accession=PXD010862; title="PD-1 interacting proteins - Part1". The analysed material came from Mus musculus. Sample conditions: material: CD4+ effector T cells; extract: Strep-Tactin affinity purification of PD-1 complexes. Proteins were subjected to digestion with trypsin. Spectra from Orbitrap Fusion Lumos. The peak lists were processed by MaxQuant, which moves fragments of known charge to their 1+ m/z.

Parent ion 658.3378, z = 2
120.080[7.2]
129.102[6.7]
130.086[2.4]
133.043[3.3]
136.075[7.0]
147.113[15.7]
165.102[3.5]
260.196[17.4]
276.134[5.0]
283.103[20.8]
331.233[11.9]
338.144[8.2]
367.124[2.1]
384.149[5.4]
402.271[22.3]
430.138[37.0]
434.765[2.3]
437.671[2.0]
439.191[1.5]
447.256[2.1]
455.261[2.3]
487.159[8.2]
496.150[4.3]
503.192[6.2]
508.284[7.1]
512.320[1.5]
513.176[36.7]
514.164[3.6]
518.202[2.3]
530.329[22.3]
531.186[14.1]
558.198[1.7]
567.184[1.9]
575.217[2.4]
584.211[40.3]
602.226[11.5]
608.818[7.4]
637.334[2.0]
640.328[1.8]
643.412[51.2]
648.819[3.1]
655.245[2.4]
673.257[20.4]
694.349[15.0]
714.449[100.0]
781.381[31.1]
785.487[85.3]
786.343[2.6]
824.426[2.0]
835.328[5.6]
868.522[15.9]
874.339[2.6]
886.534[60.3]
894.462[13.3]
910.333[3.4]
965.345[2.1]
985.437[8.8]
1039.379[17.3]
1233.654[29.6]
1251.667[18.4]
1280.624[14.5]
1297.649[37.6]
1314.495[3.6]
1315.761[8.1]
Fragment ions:
714.45: y(7)
785.49: y(8)
886.53: y(9)
643.41: y(6)
584.21: b(6)-H2O
430.14: b(4)
513.18: b(5)-H2O
530.33: y(5)
402.27: y(4)
283.10: b(3)
673.26: b(7)
260.20: y(2)
868.52: y(9)-H2O
147.11: y(1)
531.19: b(5)
331.23: y(3)
602.23: b(6)
985.44: b(10)
508.28: y(10)-H2O^2+
129.10: y(1)-H2O
503.19: a(5)
514.16: b(5)-NH3
786.34: b(8)
130.09: y(1)-NH3
655.25: b(7)-H2O
434.77: y(9)-H2O^2+
Shortlist:
1. [Gln->pyro-Glu]-QGNM[Oxidation]TAALQAALK [near certain]
PTMs: cyclisation to pyroglutamate on the N-terminus and oxidation on M4
Monoisotopic mass: 1314.6602 Da
Error: +0.7 ppm
Explained intensity: 68%
Bonds covered: 10 of 12
Taxon: Mus musculus
Precursor neutral mass: 1314.661 Da
Stretches of unproven order: Q1-N3